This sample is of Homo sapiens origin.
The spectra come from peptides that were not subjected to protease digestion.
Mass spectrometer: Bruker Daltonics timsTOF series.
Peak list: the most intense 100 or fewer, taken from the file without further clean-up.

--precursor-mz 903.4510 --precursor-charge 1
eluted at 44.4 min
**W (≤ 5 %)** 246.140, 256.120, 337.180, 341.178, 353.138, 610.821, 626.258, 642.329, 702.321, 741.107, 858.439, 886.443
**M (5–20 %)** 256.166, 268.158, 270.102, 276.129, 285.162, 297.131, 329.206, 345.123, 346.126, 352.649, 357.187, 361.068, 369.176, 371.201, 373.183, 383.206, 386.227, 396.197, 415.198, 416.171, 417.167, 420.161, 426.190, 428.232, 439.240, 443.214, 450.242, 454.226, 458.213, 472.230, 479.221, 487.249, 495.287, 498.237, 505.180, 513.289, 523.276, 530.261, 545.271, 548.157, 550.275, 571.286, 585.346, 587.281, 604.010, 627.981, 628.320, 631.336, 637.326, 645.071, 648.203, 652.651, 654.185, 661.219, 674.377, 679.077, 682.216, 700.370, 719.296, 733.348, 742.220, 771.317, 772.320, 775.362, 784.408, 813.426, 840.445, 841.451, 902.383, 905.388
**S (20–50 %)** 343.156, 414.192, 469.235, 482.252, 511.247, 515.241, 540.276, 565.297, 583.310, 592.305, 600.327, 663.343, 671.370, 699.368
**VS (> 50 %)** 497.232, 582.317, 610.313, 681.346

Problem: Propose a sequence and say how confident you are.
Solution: DAGVATLAW (confidence 99%)

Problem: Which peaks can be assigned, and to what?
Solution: y2 at 276.129 | b4 at 343.156 | b5 at 414.192 | b6 at 515.241 | b7 at 628.320 | b8 at 699.368 | y3-H2O at 371.201 | b6-H2O at 497.232 | b7-H2O at 610.313 | b8-H2O at 681.346 | a6 at 487.249 | a7 at 600.327 | a8 at 671.370 | b5 isotope at 415.198 | b6-H2O isotope at 498.237 | b8 isotope at 700.370

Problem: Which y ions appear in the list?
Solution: y2.